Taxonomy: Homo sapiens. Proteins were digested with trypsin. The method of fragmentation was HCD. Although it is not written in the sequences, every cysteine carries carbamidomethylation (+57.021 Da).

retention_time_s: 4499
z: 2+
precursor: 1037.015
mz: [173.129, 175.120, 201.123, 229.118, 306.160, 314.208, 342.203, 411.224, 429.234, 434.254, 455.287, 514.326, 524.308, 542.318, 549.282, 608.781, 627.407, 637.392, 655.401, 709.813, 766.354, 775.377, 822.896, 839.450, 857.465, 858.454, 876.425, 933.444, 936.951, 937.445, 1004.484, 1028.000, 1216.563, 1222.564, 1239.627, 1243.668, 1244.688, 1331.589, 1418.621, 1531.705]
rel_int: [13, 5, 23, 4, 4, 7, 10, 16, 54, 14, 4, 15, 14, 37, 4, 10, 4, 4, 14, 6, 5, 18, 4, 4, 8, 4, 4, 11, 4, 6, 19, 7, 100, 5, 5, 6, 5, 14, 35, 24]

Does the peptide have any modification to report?
No, there is none to report.

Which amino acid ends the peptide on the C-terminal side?
Arginine, i.e. R.

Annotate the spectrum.
175.12 y1, 306.16 y2, 434.25 y3, 549.28 y4, 775.38 y6, 876.43 y7, 933.44 y8, 1004.48 y9, 1216.56 y11, 608.78 y11++, 1331.59 y12, 1418.62 y13, 709.81 y13++, 1531.71 y14, 766.35 y14++, 822.90 y15++, 936.95 y17++, 201.12 b2, 314.21 b3, 429.23 b4, 542.32 b5, 655.40 b6, 857.47 b8, 411.22 b4-H2O, 524.31 b5-H2O, 637.39 b6-H2O, 839.45 b8-H2O, 173.13 a2, 514.33 a5, 627.41 a6, 1028.00 precursor-H2O++, 229.12 int LD, 342.20 int LLD, 455.29 int LLDI, 937.45 y17++ isotope

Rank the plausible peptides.
SLLDIISDPDAGTPEDKMR - 0.99